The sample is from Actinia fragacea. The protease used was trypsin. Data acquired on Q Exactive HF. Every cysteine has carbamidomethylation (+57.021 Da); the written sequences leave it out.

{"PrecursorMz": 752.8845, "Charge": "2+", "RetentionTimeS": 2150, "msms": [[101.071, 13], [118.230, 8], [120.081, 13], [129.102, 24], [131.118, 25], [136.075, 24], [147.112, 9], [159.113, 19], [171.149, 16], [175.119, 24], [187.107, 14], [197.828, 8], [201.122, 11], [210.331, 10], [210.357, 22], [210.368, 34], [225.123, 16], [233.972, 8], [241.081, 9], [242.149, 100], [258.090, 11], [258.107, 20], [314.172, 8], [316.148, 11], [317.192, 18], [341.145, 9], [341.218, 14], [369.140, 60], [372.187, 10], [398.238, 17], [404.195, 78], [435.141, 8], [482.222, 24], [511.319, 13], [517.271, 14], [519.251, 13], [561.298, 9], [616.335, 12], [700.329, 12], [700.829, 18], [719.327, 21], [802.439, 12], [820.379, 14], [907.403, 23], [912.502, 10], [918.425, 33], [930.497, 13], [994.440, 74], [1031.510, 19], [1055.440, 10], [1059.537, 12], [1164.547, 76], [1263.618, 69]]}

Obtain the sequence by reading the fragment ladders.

The precursor appears at m/z 752.8845 with charge 2+; its neutral mass is 1503.754 Da.

In the y series, reading runs from the C-terminus and begins at water plus a proton (19.018):
y1 175.119: +156.101 = R
y3 317.192: +142.073 = a gap consistent with A + A
y5 519.251: +202.059 = a gap, perhaps A + M, or D + S
y7 719.327: +200.076 = a gap, perhaps A + E
y8 820.379: +101.052 = T
y9 907.403: +87.024 = S
y10 994.440: +87.037 = S
y12 1164.547: +170.107 = a gap, perhaps A + V, or G + L/I
y13 1263.618: +99.071 = V
The whole peptide (MH+) lies 241.14 above the last y ion, matching a gap, perhaps L/I + Q

b ions, from the N-terminus, starting at a proton (1.007):
b2 242.149: +241.142 = a gap, perhaps L/I + Q
b3 341.218: +99.069 = V
b4 398.238: +57.020 = G
b5 511.319: +113.081 = L/I

Result: [241.142]VGLSST[200.076][202.059][142.073]R, incomplete where a mass is shown. Mass does not tell L from I, so L stands for either.

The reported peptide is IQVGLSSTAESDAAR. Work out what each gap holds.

241.142 = IQ (calculated 241.143)
200.076 = AE (calculated 200.080)
202.059 = SD (calculated 202.059)
142.073 = AA (calculated 142.074)
The whole peptide comes to 1503.753 Da, against 1503.754 measured.

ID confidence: 99%
Fragment matches: 242.149 b2 | 1164.547 y12 | 994.440 y10 | 1263.618 y13 | 175.119 y1 | 907.403 y9 | 719.327 y7 | 258.107 int. DAA | 317.192 y3 | 398.238 b4 | 225.123 b2-NH3 | 341.218 b3 | 820.379 y8 | 101.071 immonium Q | 519.251 y5 | 511.319 b5 | 201.122 int. LS